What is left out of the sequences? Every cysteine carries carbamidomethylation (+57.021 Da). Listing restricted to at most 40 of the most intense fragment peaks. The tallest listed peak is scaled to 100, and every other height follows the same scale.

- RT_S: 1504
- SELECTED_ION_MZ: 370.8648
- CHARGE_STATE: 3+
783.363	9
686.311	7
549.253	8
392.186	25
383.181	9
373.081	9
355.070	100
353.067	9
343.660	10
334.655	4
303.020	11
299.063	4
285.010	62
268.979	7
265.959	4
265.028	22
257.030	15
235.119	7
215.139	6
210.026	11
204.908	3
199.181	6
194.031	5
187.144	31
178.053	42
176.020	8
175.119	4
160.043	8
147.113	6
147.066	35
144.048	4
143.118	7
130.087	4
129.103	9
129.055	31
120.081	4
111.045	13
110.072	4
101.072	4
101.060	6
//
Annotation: 187.144 a2, 392.186 y7++, 343.660 y6++, 783.363 y7, 129.103 y1-H2O, 383.181 y7-H2O++, 549.253 y5, 686.311 y6, 147.113 y1, 215.139 b2, 130.087 y1-NH3, 110.072 imm(H), 334.655 y6-H2O++
Putative peptide: TLIPHTDGEK (prob. 0.99)
PTMs: none | Molecular formula: C48H79N13O17 | Theoretical neutral mass: 1109.5717 Da | Precursor mass error: +0.8 ppm | Share of listed intensity explained: 23% | Bonds covered: 5 of 9 | Species: Homo sapiens | Precursor neutral mass: 1109.573 Da | Order not fixed by the main ion series: T1-L2, T6-E9

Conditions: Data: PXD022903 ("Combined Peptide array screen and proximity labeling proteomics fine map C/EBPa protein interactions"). Sample origin: Homo sapiens. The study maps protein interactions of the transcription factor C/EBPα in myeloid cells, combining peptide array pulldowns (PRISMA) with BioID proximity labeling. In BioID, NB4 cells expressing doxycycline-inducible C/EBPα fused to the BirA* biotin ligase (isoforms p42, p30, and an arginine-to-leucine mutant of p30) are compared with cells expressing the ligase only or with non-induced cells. Recorded for this sample: strain: NB4; material: cells; extract: neutravidin pulldown of biotinylated proteins; method: BioID, label-free DDA, Q Exactive HF-X. The digestion used trypsin. Fragmentation = HCD.